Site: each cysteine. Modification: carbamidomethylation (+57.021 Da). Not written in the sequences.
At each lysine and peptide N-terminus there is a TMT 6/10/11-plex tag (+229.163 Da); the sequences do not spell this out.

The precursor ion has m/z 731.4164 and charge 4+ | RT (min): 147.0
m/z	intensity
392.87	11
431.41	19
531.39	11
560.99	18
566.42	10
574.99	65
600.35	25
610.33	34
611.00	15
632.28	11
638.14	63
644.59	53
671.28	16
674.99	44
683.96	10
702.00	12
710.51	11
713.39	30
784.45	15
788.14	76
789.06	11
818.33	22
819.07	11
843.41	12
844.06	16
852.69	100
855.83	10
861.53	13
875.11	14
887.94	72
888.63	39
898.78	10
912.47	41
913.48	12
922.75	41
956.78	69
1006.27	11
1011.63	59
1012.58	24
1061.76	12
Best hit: EIGAIAQVHAEN[+0.9840]GDLIAEGAKK [fairly confident, 95%]
Modified residues: deamidation on N12 | Molecular formula: C120[13C]12H219N30[15N]3O40 | Calculated monoisotopic mass: 2921.6431 Da | Explained intensity: 80% | Bond coverage: 13 of 21 | From protein: Dihydropyrimidinase (Dpys, Q63150) | Protein positions: 184-205 | Protein's organism: Rattus norvegicus | Measured neutral mass: 2921.636 Da
Explained peaks:
ion	m/z
b_6²⁺	392.87
y_4²⁺	431.41
y_6²⁺	531.39
b_9²⁺	574.99
b_4	600.35
b_10²⁺	610.33
y_14³⁺	638.14
y_8²⁺	644.59
y_15³⁺	671.28
b_11²⁺	674.99
y_9²⁺	702.00
b_5	713.39
b_6	784.45
y_11²⁺	788.14
b_14²⁺	818.33
y_12²⁺	852.69
y_4	861.53
b_15²⁺	875.11
y_13²⁺	887.94
b_7	912.47
b_7 isotope	913.48
y_14²⁺	956.78
y_15²⁺	1006.27
b_8	1011.63
b_8 isotope	1012.58
y_6 or y_16-NH3²⁺	1061.76

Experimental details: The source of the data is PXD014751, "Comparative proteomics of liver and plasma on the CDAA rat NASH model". Source species: Rattus norvegicus. Conditions of this sample: strain: Han Wistar (RjHan:WI); time: 12 weeks on diet; diet: CDAA and CSAA animals mixed in one TMT plex. Enzyme: trypsin. Fragmentation by CID; spectra measured on Orbitrap Fusion Lumos. Fragment masses are of low resolution, good to about 0.5 m/z.